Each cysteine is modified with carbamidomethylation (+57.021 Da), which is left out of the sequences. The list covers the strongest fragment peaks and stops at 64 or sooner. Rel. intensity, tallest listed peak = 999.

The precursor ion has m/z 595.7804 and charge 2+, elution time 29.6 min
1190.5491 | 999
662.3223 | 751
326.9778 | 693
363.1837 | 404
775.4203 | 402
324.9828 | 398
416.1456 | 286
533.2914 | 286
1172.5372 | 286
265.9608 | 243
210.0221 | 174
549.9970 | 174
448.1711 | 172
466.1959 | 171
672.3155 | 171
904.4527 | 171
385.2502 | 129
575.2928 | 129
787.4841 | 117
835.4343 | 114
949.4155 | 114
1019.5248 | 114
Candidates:
1. GDNEIEGLTDK 0.99
Bonds covered: 5 of 10 | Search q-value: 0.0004 | Precursor neutral mass: 1189.546 Da
What each peak is: 363.1837 is y3; 533.2914 is y5; 662.3223 is y6; 775.4203 is y7; 904.4527 is y8; 416.1456 is b4; 1190.5491 is prec

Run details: Digestion was done with trypsin.